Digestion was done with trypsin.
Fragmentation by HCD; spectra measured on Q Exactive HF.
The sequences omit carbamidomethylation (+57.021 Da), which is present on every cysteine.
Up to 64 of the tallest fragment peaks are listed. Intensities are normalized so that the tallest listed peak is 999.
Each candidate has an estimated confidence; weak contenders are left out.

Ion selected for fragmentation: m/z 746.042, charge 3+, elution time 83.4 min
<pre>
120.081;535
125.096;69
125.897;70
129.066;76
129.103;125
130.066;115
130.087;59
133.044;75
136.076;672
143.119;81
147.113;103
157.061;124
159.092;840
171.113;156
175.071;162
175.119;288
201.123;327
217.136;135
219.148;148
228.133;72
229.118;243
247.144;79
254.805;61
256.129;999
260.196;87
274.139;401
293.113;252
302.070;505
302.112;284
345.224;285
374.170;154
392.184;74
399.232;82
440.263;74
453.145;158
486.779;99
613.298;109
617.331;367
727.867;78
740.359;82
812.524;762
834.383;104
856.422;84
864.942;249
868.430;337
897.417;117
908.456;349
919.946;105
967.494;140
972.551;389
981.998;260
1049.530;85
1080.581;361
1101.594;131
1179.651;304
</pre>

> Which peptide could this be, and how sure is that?
SSVFSGTNNYVLVNHPEMLK - secure, 99%

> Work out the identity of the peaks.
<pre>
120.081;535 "immonium F"
125.096;69 "?"
125.897;70 "?"
129.066;76 "?"
129.103;125 "y1-H2O"
130.066;115 "?"
130.087;59 "y1-NH3"
133.044;75 "?"
136.076;672 "immonium Y"
143.119;81 "?"
147.113;103 "y1"
157.061;124 "b2-H2O"
159.092;840 "?"
171.113;156 "?"
175.071;162 "b2"
175.119;288 "?"
201.123;327 "?"
217.136;135 "?"
219.148;148 "int(VF-CO)"
228.133;72 "?"
229.118;243 "?"
247.144;79 "int(VF)"
254.805;61 "?"
256.129;999 "b3-H2O"
260.196;87 "y2"
274.139;401 "b3"
293.113;252 "?"
302.070;505 "?"
302.112;284 "?"
345.224;285 "?"
374.170;154 "?"
392.184;74 "?"
399.232;82 "?"
440.263;74 "?"
453.145;158 "?"
486.779;99 "?"
613.298;109 "?"
617.331;367 "y5"
727.867;78 "?"
740.359;82 "prec-NH3³⁺"
812.524;762 "?"
834.383;104 "?"
856.422;84 "y15-NH3²⁺"
864.942;249 "y15²⁺"
868.430;337 "y7"
897.417;117 "?"
908.456;349 "y16²⁺"
919.946;105 "?"
967.494;140 "y8"
972.551;389 "?"
981.998;260 "y17²⁺"
1049.530;85 "?"
1080.581;361 "y9"
1101.594;131 "?"
1179.651;304 "y10"
</pre>

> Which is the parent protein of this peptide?
DNA replication initiation protein (BSQ49_00375, A0A3Q8C8A3, Liquorilactobacillus hordei), residues 74 to 93.

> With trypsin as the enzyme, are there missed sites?
None were missed.